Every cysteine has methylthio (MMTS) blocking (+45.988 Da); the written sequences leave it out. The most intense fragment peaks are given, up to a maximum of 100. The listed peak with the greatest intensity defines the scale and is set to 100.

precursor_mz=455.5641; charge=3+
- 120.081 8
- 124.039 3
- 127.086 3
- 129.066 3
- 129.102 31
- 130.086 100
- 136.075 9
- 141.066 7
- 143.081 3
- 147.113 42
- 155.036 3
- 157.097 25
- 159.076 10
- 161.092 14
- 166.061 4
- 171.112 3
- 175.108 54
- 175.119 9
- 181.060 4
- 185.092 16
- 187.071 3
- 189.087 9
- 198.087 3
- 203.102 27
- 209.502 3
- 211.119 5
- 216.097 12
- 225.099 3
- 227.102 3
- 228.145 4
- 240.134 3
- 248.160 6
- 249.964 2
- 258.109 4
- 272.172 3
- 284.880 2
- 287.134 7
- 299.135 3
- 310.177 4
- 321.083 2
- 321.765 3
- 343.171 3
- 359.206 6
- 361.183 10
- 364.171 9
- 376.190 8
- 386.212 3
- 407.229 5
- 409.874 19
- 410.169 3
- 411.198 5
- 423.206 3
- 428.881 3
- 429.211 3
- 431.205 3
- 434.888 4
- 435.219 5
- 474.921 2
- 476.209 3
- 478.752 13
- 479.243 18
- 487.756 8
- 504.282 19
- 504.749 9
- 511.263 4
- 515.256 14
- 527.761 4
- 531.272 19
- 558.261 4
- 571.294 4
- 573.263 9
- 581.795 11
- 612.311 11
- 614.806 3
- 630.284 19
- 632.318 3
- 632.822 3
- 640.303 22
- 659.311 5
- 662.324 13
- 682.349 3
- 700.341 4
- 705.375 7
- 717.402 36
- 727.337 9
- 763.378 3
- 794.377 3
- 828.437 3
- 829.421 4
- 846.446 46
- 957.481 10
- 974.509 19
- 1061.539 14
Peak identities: y1 +K 147.113; y2 +Y 310.177; y3 +P 407.229; y4 +P 504.282; y6 +GR 717.402; y6(2+) 359.206; y7 +E 846.446; y8 +Q 974.509; y8(2+) 487.756; y9 +S 1061.539; y9(2+) 531.272; y10(2+) +T 581.795; y11(2+) +T 632.318; b2 +TT 203.102; b8(2+) 431.205; y1-H2O 129.102; y1-NH3 130.086; y7-H2O 828.437; y7-NH3 829.421; y8-NH3 957.481; y8-H2O(2+) 478.752; y8-NH3(2+) 479.243; b2-H2O 185.092; a2 175.108; int EG-CO 159.076; int TS-CO 161.092; int EG 187.071; int TS 189.087; int SQ-H2O 198.087; int SQ 216.097; int QE 258.109; int EGR 343.171; Imm-Y 136.075; y11(2+) isotope 632.822
Peptide call: TTTSQEGRPPYK
How sure: confident, 99%
Modified residues: none
Molecular formula: C58H93N17O21
Monoisotopic mass: 1363.6732 Da
Intensity explained: 62%
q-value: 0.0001
Measured neutral mass: 1363.670 Da
Probable co-eluting peptide: ARPEGEPGPDGER [z=3] - y1 175.119; b2 228.145; y3 361.183; y4 476.209; b5 511.263; y5 573.263; y6 630.284; b6 640.303; y7 727.337; b8 794.377

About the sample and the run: Organism of origin: Marchantia polymorpha. Protease for the digest: trypsin. Tandem mass spectra were obtained on Orbitrap Exploris 480 by means of HCD fragmentation.